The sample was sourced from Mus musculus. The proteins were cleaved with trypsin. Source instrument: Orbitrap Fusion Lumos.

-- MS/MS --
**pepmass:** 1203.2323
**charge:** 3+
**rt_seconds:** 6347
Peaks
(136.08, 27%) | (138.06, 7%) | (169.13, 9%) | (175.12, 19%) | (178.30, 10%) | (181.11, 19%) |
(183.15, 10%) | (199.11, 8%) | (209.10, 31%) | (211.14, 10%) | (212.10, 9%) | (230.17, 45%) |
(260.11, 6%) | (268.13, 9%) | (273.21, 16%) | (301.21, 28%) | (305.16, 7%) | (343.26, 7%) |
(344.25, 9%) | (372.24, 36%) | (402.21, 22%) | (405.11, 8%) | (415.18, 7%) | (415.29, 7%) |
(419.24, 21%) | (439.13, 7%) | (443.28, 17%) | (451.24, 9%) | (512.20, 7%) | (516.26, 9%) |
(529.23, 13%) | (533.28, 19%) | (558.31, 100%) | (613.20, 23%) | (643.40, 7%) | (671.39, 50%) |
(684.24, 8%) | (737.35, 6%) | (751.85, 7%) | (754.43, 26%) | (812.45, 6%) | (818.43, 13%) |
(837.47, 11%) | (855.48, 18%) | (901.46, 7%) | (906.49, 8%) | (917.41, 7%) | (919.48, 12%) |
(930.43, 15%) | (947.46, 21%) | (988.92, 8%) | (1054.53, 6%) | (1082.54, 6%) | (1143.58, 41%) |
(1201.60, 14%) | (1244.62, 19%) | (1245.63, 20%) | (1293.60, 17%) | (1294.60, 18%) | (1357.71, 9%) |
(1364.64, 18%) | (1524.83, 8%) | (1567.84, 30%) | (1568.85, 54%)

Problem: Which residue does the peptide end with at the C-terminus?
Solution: It is arginine (R).

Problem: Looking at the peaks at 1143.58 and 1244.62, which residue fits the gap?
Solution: For a gap of 101.04, the match is threonine (T), with residue mass 101.05.

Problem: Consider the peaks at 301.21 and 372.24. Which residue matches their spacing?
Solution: The gap amounts to 71.03; the matching residue is alanine (A) at residue mass 71.04.

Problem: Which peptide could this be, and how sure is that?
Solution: [TMT6plex]-AAADLM[Oxidation]TYC[Carbamidomethyl]DAHAC[Carbamidomethyl]EDPLITPVPTSENPFR, high, 99%

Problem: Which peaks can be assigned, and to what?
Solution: {"136.08": "Imm-Y", "175.12": "y1", "181.11": "int. AH-CO", "183.15": "int. PL-CO", "199.11": "int. TP", "209.10": "int. AH", "211.14": "int. PL", "212.10": "int. NP", "230.17": "cleaved tag", "273.21": "a1", "301.21": "b1", "305.16": "y2-NH3", "344.25": "a2", "372.24": "b2", "402.21": "y3-NH3", "405.11": "int. C[Carbamidomethyl]ED", "415.18": "int. PTSE", "415.29": "a3", "419.24": "y3", "439.13": "int. YC[Carbamidomethyl]D", "443.28": "b3", "516.26": "y4-NH3", "529.23": "int. PTSEN", "533.28": "y4", "558.31": "b4", "643.40": "a5", "671.39": "b5", "754.43": "b6-CH4SO", "818.43": "b6", "855.48": "b7-CH4SO", "901.46": "b7-H2O", "919.48": "b7", "930.43": "y8-NH3", "947.46": "y8", "1082.54": "b8", "1143.58": "y10", "1244.62": "y11", "1245.63": "y11 isotope", "1293.60": "b10-CH4SO", "1294.60": "b10-CH4SO isotope", "1357.71": "y12", "1364.64": "b11-CH4SO", "1567.84": "y14", "1568.85": "y14 isotope"}

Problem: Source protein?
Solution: Guanine nucleotide-binding protein G(I)/G(S)/G(O) subunit gamma-3 (Gng3, P63216), residues 37 to 66.